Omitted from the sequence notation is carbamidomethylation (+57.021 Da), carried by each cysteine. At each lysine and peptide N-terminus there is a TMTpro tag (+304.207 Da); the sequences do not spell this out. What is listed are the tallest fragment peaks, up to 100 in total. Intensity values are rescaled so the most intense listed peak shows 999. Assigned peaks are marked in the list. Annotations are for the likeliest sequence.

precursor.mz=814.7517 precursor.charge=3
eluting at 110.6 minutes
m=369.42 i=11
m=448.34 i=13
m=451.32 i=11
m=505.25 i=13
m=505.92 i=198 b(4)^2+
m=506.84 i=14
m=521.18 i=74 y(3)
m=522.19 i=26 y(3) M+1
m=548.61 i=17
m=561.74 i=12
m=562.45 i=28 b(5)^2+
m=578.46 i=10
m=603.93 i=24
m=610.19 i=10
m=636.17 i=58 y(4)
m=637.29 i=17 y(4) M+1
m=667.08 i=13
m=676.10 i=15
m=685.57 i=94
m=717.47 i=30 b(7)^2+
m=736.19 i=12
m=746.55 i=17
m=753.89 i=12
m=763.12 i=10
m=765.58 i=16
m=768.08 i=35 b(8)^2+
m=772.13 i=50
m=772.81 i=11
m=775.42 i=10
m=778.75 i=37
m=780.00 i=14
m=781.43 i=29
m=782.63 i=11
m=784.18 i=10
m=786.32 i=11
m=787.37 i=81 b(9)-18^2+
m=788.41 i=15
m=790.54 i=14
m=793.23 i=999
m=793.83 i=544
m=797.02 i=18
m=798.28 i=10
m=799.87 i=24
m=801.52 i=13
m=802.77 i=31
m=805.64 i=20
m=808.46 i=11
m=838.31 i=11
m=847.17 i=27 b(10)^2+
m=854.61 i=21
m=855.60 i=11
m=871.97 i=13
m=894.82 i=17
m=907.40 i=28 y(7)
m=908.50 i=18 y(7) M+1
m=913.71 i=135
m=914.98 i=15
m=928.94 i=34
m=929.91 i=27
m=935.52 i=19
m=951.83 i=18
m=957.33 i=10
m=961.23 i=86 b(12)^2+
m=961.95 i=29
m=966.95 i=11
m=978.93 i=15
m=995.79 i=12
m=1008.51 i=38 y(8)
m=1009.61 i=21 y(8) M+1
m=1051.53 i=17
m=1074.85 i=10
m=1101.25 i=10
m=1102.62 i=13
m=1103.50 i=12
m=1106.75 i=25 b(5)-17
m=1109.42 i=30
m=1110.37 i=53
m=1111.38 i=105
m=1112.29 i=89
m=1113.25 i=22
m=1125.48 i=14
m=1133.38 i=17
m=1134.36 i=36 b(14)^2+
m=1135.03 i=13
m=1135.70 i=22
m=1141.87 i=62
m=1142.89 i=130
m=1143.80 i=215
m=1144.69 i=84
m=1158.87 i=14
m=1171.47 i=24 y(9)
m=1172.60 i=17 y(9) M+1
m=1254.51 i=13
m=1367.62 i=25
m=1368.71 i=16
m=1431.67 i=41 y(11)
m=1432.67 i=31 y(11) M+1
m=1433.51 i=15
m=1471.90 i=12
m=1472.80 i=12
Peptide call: KGTDIM[Oxidation]YTGTLDCWR picked at isotope +1 (0.40); alternatively anything else (0.60)
Precursor neutral mass: 2441.233 Da (M+1 peak)

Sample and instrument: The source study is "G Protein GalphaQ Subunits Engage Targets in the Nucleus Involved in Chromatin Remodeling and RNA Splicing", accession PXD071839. In terms of species, the sample is from Homo sapiens. Sample conditions: strain: HEK293A; material: cells; extract: streptavidin pulldown of biotinylated proteins; multiplexed conditions: Galphaq(Q209L)-TurboID, Galphaq(wild type)-TurboID, TurboID-CaaX control. Proteolysis was carried out with trypsin. Spectra from Orbitrap Fusion, fragmentation method CID. Fragment m/z values are accurate only to about 0.5.